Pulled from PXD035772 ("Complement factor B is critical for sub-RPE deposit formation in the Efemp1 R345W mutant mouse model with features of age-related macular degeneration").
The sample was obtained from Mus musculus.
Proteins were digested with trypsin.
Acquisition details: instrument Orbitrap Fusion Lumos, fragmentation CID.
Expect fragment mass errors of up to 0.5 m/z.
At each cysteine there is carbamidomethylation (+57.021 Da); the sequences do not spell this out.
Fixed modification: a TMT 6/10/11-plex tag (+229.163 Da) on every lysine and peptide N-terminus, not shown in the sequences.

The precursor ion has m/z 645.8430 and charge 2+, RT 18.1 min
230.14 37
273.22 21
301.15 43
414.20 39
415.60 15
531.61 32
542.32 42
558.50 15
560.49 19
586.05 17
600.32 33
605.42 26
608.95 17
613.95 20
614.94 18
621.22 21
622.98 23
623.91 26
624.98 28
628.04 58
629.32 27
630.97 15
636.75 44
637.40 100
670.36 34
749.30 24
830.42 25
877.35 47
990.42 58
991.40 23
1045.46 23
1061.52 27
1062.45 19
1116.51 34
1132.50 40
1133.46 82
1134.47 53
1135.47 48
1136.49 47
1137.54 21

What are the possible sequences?
ALQQCSQAR, confident, 99%

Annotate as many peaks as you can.
a1: 273.22
b1: 301.15
b2: 414.20
b3: 542.32
y5: 621.22
precursor-H2O++: 636.75
b4: 670.36
y6: 749.30
b5: 830.42
y7: 877.35
y8: 990.42
y8 M+1: 991.40
b7: 1045.46
b8: 1116.51

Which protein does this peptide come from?
Coiled-coil domain-containing protein 141 (Ccdc141, E9Q8Q6), residues 1332 to 1340.

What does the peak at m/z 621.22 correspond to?
The peak at m/z 621.22 is the ion y5, which here means the last 5 residues (CSQAR), charge 1+.

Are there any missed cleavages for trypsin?
None present.